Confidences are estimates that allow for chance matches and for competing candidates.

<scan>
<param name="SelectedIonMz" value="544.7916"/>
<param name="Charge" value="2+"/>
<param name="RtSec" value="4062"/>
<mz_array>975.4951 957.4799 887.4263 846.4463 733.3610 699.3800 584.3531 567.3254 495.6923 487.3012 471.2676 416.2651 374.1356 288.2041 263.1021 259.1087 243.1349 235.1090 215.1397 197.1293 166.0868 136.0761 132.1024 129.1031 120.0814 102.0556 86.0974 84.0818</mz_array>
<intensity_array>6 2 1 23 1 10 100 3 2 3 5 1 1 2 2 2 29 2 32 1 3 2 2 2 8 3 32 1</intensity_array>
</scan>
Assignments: 132.10 -> y1, 288.20 -> y2, 416.27 -> y3, 487.30 -> y4, 584.35 -> y5, 699.38 -> y6, 846.45 -> y7, 975.50 -> y8, 243.13 -> b2, 957.48 -> b8, 567.33 -> y5-NH3, 215.14 -> a2, 235.11 -> internal FD-CO, 263.10 -> internal FD, 86.10 -> Imm-L/I, 102.06 -> Imm-E, 120.08 -> Imm-F
Interpretation: LEFDPAQRI
Chance of being right: 99%
Mods: none | Molecular formula: C49H77N13O15 | Theoretical neutral mass: 1087.5662 Da | Precursor mass error: +2.2 ppm | Bond coverage: 8 of 8 | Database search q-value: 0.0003 | Protein: Dual specificity protein kinase CLK3 (CLK3, P49761) | Taxon: Homo sapiens | Observed mass: 1087.569 Da

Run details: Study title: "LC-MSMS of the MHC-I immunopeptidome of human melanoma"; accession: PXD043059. Derived from Homo sapiens. Experimental condition: extract: MHC class I immunoprecipitated peptides. The peptides were analyzed without enzymatic digestion. Mass spectrometer: orbitrap.